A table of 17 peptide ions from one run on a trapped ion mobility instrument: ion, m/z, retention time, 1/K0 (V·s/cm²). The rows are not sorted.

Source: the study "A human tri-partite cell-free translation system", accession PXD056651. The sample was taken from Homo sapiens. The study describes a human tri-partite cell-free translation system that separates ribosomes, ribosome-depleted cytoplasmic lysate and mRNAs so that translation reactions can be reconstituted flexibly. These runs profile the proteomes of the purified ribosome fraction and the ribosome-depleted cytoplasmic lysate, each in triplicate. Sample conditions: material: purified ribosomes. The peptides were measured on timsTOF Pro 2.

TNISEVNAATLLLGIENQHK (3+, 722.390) RT 93.8 min; 1/K0 = 0.996
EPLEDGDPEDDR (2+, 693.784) RT 26.8 min; 1/K0 = 0.929
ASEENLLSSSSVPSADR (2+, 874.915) RT 52.7 min; 1/K0 = 1.051
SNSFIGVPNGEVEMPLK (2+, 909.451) RT 84.7 min; 1/K0 = 1.103
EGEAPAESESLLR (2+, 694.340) RT 46.5 min; 1/K0 = 0.966
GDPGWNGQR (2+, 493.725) RT 18.3 min; 1/K0 = 0.784
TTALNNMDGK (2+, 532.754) RT 20.6 min; 1/K0 = 0.833
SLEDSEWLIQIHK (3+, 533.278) RT 75.4 min; 1/K0 = 0.809
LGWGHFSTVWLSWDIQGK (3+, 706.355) RT 104.0 min; 1/K0 = 0.858
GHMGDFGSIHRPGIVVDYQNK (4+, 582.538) RT 52.4 min; 1/K0 = 0.827
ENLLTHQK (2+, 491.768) RT 15.2 min; 1/K0 = 0.847
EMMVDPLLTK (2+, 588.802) RT 74.4 min; 1/K0 = 0.897
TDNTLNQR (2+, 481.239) RT 10.1 min; 1/K0 = 0.784
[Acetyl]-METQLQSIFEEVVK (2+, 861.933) RT 105.9 min; 1/K0 = 1.105
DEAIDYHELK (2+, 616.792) RT 38.5 min; 1/K0 = 0.939
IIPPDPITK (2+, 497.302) RT 52.8 min; 1/K0 = 0.821
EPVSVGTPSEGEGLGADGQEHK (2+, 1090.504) RT 40.3 min; 1/K0 = 1.163